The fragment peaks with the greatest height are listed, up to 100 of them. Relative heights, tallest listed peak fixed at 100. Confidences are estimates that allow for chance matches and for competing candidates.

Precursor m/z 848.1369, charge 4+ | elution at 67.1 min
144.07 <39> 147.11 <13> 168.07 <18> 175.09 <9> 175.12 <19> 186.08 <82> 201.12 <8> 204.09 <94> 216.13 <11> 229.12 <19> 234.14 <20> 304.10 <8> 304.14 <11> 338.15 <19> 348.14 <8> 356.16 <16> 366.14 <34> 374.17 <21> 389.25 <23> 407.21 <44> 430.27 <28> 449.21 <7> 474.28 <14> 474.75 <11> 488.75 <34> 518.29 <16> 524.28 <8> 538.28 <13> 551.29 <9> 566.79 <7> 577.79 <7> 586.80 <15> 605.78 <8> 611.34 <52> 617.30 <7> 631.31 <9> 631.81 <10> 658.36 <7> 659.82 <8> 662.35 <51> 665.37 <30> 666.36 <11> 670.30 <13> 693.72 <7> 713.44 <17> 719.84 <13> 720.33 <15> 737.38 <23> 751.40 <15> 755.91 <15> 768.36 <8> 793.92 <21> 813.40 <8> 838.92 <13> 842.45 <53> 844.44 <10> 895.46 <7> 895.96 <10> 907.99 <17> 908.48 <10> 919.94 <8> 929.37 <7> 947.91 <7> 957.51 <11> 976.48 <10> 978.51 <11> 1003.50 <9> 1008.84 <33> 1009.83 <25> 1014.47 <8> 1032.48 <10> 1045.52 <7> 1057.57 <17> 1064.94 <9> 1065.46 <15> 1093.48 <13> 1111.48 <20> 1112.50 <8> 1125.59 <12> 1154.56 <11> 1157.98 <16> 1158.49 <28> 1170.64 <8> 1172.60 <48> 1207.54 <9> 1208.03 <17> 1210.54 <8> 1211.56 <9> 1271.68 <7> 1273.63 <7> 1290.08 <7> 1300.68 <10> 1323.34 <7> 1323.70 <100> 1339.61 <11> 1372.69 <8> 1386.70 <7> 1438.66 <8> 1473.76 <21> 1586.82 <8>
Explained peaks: y1 (147.11), b6^2+ (407.21), b4 (474.28), b7^2+ (488.75), b8^2+ (538.28), b9^2+ (566.79), b5 (611.34), b10^2+ (631.31), y11^2+ (631.81), b11^2+ (659.82), y6 (662.35), b6 (813.40), b7 (976.48), y21^2+ (1157.98), y21^2+ 13C (1158.49), y22^2+ (1207.54)
Likeliest peptide: RAFVHW[+15.9949]YVGEGMEEGEFSEAREDMAALEK (about even)

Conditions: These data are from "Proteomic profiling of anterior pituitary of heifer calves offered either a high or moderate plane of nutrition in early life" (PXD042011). Taxonomy: Bos taurus. The study asks how an enhanced plane of nutrition in early life affects the anterior pituitary proteome of heifer calves. Calves were fed a high or moderate plane of nutrition from 3 to 21 weeks of age. Anterior pituitary tissue was then harvested for label-free proteomics. The sample: material: anterior pituitary; time: 21 weeks of age. Digest: trypsin. MS instrument: Q Exactive HF | fragmentation: HCD.